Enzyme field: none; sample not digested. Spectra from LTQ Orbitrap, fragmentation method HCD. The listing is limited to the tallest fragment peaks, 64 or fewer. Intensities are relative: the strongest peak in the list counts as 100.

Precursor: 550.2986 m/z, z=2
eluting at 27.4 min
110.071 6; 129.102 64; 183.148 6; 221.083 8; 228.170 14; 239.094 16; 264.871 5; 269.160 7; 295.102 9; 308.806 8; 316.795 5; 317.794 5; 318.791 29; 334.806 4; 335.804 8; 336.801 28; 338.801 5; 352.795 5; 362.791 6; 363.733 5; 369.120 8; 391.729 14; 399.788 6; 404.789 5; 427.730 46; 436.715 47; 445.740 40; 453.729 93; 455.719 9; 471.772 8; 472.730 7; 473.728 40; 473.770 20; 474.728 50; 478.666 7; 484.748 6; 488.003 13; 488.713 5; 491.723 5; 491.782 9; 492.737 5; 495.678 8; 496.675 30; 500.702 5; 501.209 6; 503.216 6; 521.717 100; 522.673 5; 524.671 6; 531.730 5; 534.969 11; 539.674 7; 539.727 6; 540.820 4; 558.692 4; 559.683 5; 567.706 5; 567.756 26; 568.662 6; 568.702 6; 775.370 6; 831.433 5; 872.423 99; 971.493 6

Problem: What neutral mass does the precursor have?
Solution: In daltons, 1098.583, from (m/z − 1.00728) × 2.

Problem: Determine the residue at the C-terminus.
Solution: L/I, leucine or isoleucine.

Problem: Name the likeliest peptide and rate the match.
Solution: KVPNQYTHL (confidence 99%)

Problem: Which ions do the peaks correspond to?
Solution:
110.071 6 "immonium H"; 129.102 64 "?"; 183.148 6 "?"; 221.083 8 "?"; 228.170 14 "b2"; 239.094 16 "?"; 264.871 5 "?"; 269.160 7 "y2"; 295.102 9 "?"; 308.806 8 "?"; 316.795 5 "?"; 317.794 5 "?"; 318.791 29 "?"; 334.806 4 "?"; 335.804 8 "?"; 336.801 28 "?"; 338.801 5 "?"; 352.795 5 "?"; 362.791 6 "?"; 363.733 5 "?"; 369.120 8 "?"; 391.729 14 "?"; 399.788 6 "?"; 404.789 5 "?"; 427.730 46 "?"; 436.715 47 "y7(2+)"; 445.740 40 "?"; 453.729 93 "?"; 455.719 9 "?"; 471.772 8 "?"; 472.730 7 "?"; 473.728 40 "?"; 473.770 20 "?"; 474.728 50 "?"; 478.666 7 "?"; 484.748 6 "b8(2+)"; 488.003 13 "?"; 488.713 5 "?"; 491.723 5 "?"; 491.782 9 "?"; 492.737 5 "?"; 495.678 8 "?"; 496.675 30 "?"; 500.702 5 "?"; 501.209 6 "?"; 503.216 6 "?"; 521.717 100 "?"; 522.673 5 "?"; 524.671 6 "?"; 531.730 5 "?"; 534.969 11 "?"; 539.674 7 "?"; 539.727 6 "?"; 540.820 4 "?"; 558.692 4 "?"; 559.683 5 "?"; 567.706 5 "?"; 567.756 26 "?"; 568.662 6 "?"; 568.702 6 "?"; 775.370 6 "y6"; 831.433 5 "b7"; 872.423 99 "y7"; 971.493 6 "y8"